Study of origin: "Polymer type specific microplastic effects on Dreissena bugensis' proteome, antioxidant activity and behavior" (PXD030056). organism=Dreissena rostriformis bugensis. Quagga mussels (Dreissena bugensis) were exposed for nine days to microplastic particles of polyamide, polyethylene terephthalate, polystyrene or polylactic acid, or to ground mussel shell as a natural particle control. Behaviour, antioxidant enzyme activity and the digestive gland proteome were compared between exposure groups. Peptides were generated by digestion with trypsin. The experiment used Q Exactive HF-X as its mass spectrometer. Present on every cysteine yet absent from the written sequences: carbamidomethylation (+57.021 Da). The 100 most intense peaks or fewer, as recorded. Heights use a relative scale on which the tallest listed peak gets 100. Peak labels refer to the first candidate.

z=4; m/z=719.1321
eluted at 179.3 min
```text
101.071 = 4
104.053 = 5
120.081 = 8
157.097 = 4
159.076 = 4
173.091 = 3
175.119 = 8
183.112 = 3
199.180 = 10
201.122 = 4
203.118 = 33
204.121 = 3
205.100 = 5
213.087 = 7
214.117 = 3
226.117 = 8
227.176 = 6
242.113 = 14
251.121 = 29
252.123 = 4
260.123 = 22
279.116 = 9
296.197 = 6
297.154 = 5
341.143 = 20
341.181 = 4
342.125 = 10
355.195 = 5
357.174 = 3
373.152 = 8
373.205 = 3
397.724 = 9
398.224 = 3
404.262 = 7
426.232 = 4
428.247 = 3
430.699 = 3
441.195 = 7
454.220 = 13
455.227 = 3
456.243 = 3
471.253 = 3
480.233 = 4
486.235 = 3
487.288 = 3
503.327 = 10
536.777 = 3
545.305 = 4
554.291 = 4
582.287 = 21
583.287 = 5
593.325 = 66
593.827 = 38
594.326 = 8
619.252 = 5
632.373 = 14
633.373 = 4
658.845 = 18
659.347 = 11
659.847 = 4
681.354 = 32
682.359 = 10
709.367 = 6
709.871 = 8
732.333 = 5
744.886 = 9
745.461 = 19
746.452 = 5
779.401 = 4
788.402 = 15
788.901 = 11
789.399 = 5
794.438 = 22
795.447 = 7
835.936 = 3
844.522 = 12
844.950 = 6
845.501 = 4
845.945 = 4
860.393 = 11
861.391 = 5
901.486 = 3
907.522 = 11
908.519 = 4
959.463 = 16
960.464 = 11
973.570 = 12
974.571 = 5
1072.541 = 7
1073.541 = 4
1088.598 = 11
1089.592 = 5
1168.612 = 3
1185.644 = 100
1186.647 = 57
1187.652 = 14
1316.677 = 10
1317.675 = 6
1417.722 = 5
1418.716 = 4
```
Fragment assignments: 101.071 -> Imm-Q, 104.053 -> Imm-M, 120.081 -> Imm-F, 159.076 -> int(SA), 173.091 -> int(AT), 175.119 -> y1, 183.112 -> int(LS-H2O), 199.180 -> int(IL-CO), 201.122 -> int(LS), 213.087 -> int(PD), 226.117 -> int(PQ), 227.176 -> int(IL), 242.113 -> int(SAT-H2O), 251.121 -> a2, 252.123 -> a2 M+1, 260.123 -> int(SAT), 279.116 -> b2, 341.143 -> int(PQD), 357.174 -> int(QDI), 373.205 -> int(LSAT), 404.262 -> y3, 441.195 -> int(PDEV), 456.243 -> int(DIQV), 487.288 -> y8^2, 503.327 -> y4, 582.287 -> int(PQDIQ), 583.287 -> int(PQDIQ) M+1, 593.325 -> y10^2, 593.827 -> y10^2 M+1, 594.326 -> y10^2 M+2, 619.252 -> b5, 632.373 -> y5, 633.373 -> y5 M+1, 658.845 -> y11^2, 659.347 -> y11^2 M+1, 659.847 -> y11^2 M+2, 681.354 -> int(PQDIQV), 682.359 -> int(PQDIQV) M+1, 709.367 -> y12^2, 709.871 -> y12^2 M+1, 732.333 -> b6, 744.886 -> y13^2, 745.461 -> y6, 779.401 -> y14-H2O^2, 788.402 -> y14^2, 788.901 -> y14^2 M+1, 789.399 -> y14^2 M+2, 835.936 -> y15-H2O^2, 844.522 -> y7, 844.950 -> y15^2, 860.393 -> b7, 861.391 -> b7 M+1, 901.486 -> y16^2, 959.463 -> b8, 960.464 -> b8 M+1, 973.570 -> y8, 974.571 -> y8 M+1, 1072.541 -> b9, 1073.541 -> b9 M+1, 1088.598 -> y9, 1089.592 -> y9 M+1, 1168.612 -> b10-NH3, 1185.644 -> b10, 1186.647 -> b10 M+1, 1187.652 -> b10 M+2, 1316.677 -> y11, 1317.675 -> y11 M+1, 1417.722 -> y12, 1418.716 -> y12 M+1
Best candidate: FMPQDIQVILLSATMPDEVLEVTKR
ID confidence: almost certain, 99%
PTMs: none; Error: -3.0 ppm; Cleavages seen: 20 of 24; Protein match: RNA helicase (DPMN_140832, A0A9D4G8B3); Protein positions: 205-229; Order taken from the database: F1-M2, P3-D5, T23-K24